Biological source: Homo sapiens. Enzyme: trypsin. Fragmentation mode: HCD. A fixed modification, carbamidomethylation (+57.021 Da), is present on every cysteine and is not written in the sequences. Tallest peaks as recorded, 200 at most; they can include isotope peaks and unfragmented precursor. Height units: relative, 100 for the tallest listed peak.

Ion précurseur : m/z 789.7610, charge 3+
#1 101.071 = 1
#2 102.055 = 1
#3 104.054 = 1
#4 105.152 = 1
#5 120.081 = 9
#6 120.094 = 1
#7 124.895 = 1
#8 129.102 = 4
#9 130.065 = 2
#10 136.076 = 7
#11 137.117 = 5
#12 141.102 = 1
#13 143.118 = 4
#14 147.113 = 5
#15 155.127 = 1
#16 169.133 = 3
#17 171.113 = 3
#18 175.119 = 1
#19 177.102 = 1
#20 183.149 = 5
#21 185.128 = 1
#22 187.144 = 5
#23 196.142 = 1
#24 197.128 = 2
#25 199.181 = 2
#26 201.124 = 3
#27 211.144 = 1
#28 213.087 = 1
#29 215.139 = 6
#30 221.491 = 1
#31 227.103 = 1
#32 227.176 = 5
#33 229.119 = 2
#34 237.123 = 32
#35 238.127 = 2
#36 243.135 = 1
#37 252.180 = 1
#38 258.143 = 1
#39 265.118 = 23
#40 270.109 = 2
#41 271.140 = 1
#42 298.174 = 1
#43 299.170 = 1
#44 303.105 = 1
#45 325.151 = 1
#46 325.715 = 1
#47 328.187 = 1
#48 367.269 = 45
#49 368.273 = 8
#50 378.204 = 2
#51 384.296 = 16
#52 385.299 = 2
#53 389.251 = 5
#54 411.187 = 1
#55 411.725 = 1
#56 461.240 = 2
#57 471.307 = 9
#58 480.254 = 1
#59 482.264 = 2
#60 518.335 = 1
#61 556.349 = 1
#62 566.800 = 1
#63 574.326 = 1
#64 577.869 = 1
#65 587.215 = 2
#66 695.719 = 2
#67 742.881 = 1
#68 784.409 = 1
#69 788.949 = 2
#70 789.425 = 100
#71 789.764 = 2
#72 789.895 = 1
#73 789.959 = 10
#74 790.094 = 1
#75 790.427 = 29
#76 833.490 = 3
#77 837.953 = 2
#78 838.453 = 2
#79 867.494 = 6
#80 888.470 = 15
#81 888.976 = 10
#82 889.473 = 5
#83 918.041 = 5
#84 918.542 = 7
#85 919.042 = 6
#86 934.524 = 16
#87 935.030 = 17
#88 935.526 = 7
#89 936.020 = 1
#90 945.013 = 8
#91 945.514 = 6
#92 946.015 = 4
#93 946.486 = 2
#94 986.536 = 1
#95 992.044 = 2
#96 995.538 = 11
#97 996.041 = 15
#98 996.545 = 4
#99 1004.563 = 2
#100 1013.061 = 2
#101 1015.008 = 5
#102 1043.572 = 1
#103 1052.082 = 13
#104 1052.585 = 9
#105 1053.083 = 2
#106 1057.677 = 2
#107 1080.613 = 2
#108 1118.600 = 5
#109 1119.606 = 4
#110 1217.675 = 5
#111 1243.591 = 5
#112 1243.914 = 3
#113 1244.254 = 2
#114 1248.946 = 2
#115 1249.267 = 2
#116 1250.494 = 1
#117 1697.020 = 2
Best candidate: TYLTITDTQLVNSLLEKASEK
Estimated confidence: good
Calculated mass: 2366.2581 Da | Mass error: +1.3 ppm | Backbone bonds with an ion: 9 of 20 | From protein: RRP12-like protein (RRP12, Q5JTH9) | Protein positions: 719-739 | Taxon: Homo sapiens | Order not fixed by the main ion series: T1-Y2, D7-L10, S13-E20
Marked peaks: {"101.07": "Imm-Q", "102.06": "Imm-E", "129.10": "y1-H2O+", "136.08": "Imm-Y", "147.11": "y1+", "237.12": "a2+", "238.13": "a2+ isotope", "258.14": "y2-H2O+", "265.12": "b2+", "378.20": "b3+", "461.24": "b4-H2O+", "574.33": "b5-H2O+", "789.76": "parent+++", "790.09": "parent+++ isotope", "837.95": "y15++", "838.45": "y15++ isotope", "888.47": "y16++", "888.98": "y16++ isotope", "889.47": "y16++ 2nd isotope", "945.01": "y17++", "945.51": "y17++ isotope", "946.02": "y17++ 2nd isotope", "995.54": "y18++", "996.04": "y18++ isotope", "996.55": "y18++ 2nd isotope", "1004.56": "y9+", "1043.57": "y19-NH3++", "1052.08": "y19++", "1052.59": "y19++ isotope", "1053.08": "y19++ 2nd isotope", "1118.60": "y10+", "1119.61": "y10+ isotope", "1217.68": "y11+"}